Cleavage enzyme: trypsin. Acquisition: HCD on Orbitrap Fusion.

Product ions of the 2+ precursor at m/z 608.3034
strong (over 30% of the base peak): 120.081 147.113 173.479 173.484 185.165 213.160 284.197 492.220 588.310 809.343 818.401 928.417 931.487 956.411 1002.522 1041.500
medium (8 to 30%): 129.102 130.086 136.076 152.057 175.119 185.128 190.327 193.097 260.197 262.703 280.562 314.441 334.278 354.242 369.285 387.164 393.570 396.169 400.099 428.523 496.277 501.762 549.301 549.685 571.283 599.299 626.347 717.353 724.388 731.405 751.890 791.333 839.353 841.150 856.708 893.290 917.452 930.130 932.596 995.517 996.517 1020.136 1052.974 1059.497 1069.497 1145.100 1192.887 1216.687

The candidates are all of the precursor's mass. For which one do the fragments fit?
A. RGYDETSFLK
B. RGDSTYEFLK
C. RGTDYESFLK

Option A. Compare the matched b and y ions: 8 for A, 6 for B and 6 for C.

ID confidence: confident
Peaks accounted for: 147.11 is y1 | 260.20 is y2 | 724.39 is y6 | 1059.50 is y9 | 492.22 is b4 | 809.34 is b7 | 956.41 is b8 | 1069.50 is b9 | 129.10 is y1-H2O | 130.09 is y1-NH3 | 791.33 is b7-H2O | 396.17 is b7-H2O++ | 928.42 is a8 | 1041.50 is a9 | 599.30 is parent-H2O++ | 120.08 is imm. F | 136.08 is imm. Y
Probable co-eluting peptide: VLALTEPQTSR (2+, m/z 607.84): 175.12 is y1 | 213.16 is b2 | 284.20 is b3 | 588.31 is y5 | 717.35 is y6 | 818.40 is y7 | 931.49 is y8 | 1002.52 is y9